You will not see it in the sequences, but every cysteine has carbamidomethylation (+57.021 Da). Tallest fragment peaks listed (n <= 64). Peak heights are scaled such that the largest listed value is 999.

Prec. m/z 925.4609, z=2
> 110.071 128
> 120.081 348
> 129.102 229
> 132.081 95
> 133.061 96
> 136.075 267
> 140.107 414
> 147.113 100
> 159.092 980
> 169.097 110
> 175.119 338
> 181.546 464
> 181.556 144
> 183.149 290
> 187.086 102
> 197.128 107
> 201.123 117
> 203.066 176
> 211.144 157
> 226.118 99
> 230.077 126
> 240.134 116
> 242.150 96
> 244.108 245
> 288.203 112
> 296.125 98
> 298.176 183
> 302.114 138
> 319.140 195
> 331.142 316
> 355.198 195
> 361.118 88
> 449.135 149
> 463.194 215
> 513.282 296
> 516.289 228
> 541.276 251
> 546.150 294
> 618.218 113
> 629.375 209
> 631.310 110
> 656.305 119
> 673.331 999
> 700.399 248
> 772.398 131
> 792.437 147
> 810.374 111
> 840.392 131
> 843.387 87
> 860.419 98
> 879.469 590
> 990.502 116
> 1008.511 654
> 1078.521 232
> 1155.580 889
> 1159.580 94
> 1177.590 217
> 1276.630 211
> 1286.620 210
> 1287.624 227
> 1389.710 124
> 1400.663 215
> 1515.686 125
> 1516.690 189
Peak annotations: 133.061 is y1, 319.140 is y2, 463.194 is y4, 673.331 is y6, 772.398 is y7, 990.502 is y9, 860.419 is b8, 1078.521 is b10, 1177.590 is b11, 302.114 is y2-NH3, 656.305 is y6-NH3, 843.387 is b8-NH3, 1159.580 is b11-H2O, 298.176 is PIS internal, 331.142 is SGW internal, 355.198 is PISG internal, 541.276 is PISGW internal, 631.310 is PDTVAF internal, 120.081 is F immonium, 136.075 is Y immonium, 159.092 is W immonium
Ranked matches: {"IGYNPDTVAFVPISGWN": 0.90}
Modifications: none
Elemental formula: C87H124N20O25
Theoretical neutral mass: 1848.9046 Da
Error: +1.4 ppm
Explained intensity: 37%
Cleavages seen: 6 of 16
Observed mass: 1848.907 Da
Peptide ends: one end was not made by the enzyme
Residues the ladder does not order: I1-V8, A9-F10, P12-I13, S14-G15

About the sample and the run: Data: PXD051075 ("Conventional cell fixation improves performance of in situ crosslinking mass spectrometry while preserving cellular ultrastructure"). The study's record names Escherichia coli and Homo sapiens. Experimental condition: strain: A549; material: cells; treatment: no fixation; dose: 1 mM labeling reagent; time: 30 min labeling; medium: Ham's F-12K with 10% FBS. Protease used: trypsin. These are HCD spectra acquired on Orbitrap Eclipse.